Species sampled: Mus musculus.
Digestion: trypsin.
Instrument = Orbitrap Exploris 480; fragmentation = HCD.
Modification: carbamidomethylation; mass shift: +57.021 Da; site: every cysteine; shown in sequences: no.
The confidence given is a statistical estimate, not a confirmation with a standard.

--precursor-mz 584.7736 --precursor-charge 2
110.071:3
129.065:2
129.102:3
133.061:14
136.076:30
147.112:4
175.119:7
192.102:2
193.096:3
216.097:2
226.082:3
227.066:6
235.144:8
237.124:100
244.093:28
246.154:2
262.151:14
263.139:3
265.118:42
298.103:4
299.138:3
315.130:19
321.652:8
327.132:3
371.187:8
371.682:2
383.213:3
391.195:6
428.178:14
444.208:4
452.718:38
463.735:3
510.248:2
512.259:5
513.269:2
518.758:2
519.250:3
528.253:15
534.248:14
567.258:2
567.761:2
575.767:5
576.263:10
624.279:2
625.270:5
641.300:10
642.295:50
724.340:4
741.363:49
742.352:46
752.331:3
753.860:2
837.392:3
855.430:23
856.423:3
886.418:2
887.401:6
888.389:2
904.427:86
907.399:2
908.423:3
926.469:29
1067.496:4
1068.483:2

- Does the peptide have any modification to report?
  No, nothing to report.

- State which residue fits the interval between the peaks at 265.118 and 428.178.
  The step is 163.060; tyrosine (Y) has residue mass 163.063 and matches it.

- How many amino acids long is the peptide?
  It has 9 residues.

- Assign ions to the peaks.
  175.119 → y1
262.151 → y2
391.195 → y3
528.253 → y4
642.295 → y5
321.652 → y5^2
741.363 → y6
371.187 → y6^2
904.427 → y7
452.718 → y7^2
1067.496 → y8
534.248 → y8^2
265.118 → b2
428.178 → b3
641.300 → b5
907.399 → b7
510.248 → y4-18
624.279 → y5-18
625.270 → y5-17
724.340 → y6-17
886.418 → y7-18
887.401 → y7-17
444.208 → y7-17^2
237.124 → a2
575.767 → precursor-18^2
576.263 → precursor-17^2
235.144 → internal YV-28
263.139 → internal YV
299.138 → internal YY-28
327.132 → internal YY
110.071 → immonium H
136.076 → immonium Y

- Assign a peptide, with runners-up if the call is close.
  TYYVNHESR, 99%

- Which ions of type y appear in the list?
  y1, y2, y3, y4, y5, y6, y7 and y8.

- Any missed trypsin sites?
  None.